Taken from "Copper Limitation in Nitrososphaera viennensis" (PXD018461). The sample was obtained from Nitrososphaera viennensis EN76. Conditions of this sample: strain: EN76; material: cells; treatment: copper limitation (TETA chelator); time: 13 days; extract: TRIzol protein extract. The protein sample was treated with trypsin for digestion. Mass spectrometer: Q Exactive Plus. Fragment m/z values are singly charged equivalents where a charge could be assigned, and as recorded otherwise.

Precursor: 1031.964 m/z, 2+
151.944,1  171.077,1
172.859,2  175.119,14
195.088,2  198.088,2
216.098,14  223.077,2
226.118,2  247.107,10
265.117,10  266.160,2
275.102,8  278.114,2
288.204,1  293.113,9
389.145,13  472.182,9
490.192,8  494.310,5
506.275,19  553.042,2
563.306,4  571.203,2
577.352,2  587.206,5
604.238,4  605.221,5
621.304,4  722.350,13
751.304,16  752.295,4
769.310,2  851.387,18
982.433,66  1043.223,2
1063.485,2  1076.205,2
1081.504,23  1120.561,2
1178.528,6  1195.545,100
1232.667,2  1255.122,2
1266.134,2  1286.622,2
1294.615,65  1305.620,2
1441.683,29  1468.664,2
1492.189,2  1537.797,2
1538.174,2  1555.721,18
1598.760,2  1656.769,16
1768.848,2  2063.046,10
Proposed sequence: EYNTNFVNVMETDSMLR
Est. probability: 99%
Elemental formula: C87H135N23O31S2 | Calculated mass: 2061.9136 Da | Matched intensity: 85% | Residues whose order the peaks leave open: E1-Y2, S14-M15
Marked peaks:
y10	1195.545
b8	982.433
y11	1294.615
y12	1441.683
b9	1081.504
y4	506.275
y13	1555.721
y7	851.387
y14	1656.769
b6-18	751.304
internal-NT	216.098
y1	175.119
y6	722.350
b3-18	389.145
a2	265.117
b2	293.113
b4-18	490.192
b2-18	275.102
y10-17	1178.528
b5-17	605.221
y5	621.304
b6-17	752.295
b5-18	604.238
b6	769.310
b9-18	1063.485
internal-YN	278.114
internal-NT-18	198.088
y2	288.204